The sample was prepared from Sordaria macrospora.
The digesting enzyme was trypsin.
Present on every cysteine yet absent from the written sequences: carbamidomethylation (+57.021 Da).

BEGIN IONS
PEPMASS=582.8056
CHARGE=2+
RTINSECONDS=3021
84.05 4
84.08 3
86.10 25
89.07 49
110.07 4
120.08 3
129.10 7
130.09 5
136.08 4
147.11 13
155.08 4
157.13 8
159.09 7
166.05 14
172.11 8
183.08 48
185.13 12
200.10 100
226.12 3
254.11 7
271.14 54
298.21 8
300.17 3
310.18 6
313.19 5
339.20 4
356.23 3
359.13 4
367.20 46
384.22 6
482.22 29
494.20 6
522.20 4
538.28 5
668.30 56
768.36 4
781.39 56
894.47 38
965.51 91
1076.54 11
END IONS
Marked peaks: 147.11 [y1 +K], 310.18 [y2 +Y], 367.20 [y3 +G], 482.22 [y4 +N(+0.98)], 668.30 [y5 +W], 781.39 [y6 +L], 894.47 [y7 +L], 965.51 [y8 +A], 200.10 [b2 +AQ], 271.14 [b3 +A], 384.22 [b4 +L], 129.10 [y1-H2O], 130.09 [y1-NH3], 1076.54 [y9-NH3], 183.08 [b2-NH3], 254.11 [b3-NH3], 172.11 [a2], 356.23 [a4], 157.13 [AL-CO internal], 185.13 [AL internal], 298.21 [ALL internal], 300.17 [LW internal], 313.19 [QAL internal], 359.13 [WN(+0.98)G internal], 522.20 [WN(+0.98)GY internal], 84.05 [Q-NH3 immonium], 84.08 [K-NH3 immonium], 86.10 [L/I immonium], 136.08 [Y immonium], 159.09 [W immonium]
Suggested sequence: AQALLWN(+0.98)GYK
Confidence: very strong, 99%
Mods: deamidation on N7; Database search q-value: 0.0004; Protein: Autophagy-related protein 27 (SMACR_07783, A0A8S8ZI10); Neutral mass: 1163.597 Da; Residues the ladder does not order: A1-Q2